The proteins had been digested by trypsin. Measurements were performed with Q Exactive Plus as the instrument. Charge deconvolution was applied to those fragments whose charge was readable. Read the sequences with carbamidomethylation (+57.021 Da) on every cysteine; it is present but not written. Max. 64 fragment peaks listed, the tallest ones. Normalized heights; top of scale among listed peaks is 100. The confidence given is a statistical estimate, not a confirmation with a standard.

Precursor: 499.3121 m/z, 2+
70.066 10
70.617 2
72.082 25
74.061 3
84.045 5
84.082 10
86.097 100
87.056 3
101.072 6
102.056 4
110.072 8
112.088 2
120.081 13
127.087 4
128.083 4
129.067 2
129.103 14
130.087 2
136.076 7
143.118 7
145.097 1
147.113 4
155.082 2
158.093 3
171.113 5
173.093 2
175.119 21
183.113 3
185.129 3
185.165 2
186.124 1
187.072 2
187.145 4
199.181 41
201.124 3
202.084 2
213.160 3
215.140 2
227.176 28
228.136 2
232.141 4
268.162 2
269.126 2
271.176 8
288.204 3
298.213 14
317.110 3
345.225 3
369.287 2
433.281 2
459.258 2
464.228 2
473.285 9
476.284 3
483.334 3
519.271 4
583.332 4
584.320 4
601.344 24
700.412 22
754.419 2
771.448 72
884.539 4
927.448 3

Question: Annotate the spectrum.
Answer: 86.097: L/I immonium, 771.448: y7+, 199.181: a2+, 227.176: b2+, 72.082: V immonium, 601.344: y5+, 700.412: y6+, 175.119: y1+, 298.213: b3+, 473.285: y4+, 143.118: int(AV-CO), 101.072: Q immonium, 84.045: Q-NH3 immonium, 171.113: int(AV), 232.141: y2+, 884.539: y8+, 584.320: y5-NH3+, 345.225: y3+, 185.129: int(LA), 158.093: y1-NH3+, 754.419: y7-NH3+, 228.136: int(VQ), 112.088: R-NH3 immonium

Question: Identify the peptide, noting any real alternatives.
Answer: LLAVQQLGR
Assignment confidence: 0.99

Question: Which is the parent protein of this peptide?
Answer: Lipopolysaccharide assembly protein B (lapB, A0A427KH90), residues 107 to 115; it is shared, with other genes numbering 1.